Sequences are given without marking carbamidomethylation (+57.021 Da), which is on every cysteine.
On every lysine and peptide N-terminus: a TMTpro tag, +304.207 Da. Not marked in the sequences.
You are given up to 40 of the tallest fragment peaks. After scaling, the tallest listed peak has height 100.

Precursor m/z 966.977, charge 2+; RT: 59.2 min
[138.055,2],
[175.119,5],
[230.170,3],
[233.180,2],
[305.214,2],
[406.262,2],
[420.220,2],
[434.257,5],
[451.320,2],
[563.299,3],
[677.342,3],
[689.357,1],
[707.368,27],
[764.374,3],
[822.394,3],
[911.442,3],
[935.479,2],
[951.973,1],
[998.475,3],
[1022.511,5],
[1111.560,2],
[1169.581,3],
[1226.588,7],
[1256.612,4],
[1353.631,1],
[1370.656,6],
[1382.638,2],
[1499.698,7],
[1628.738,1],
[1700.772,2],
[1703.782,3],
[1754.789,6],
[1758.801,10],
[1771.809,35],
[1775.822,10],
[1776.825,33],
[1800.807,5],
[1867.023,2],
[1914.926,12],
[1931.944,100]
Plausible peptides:
1. EENSFSLN[+0.9840]SSISSAR	99%
Backbone bonds with an ion: 10 of 14; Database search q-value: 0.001; Observed mass: 1931.939 Da
Peaks accounted for: y1 175.119; tag ion 305.214; a1 406.262; y4 420.220; b1 434.257; b2 563.299; b3 677.342; y7-H2O 689.357; y7 707.368; b4 764.374; y8 822.394; b5 911.442; y9 935.479; b6 998.475; y10 1022.511; b7 1111.560; y11 1169.581; b8 1226.588; y12 1256.612; y13-NH3 1353.631; y13 1370.656; b10-H2O 1382.638; y14 1499.698

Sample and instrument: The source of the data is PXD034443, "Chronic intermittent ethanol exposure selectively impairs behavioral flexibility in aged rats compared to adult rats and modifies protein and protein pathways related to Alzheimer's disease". Biological source: Rattus norvegicus. Recorded for this sample: material: hippocampus; time: young adult (8 weeks old at start); tmt mix: ethanol gavage and water gavage rats; fraction: 13. Protease for the digest: trypsin. Instrument of acquisition: Q Exactive HF.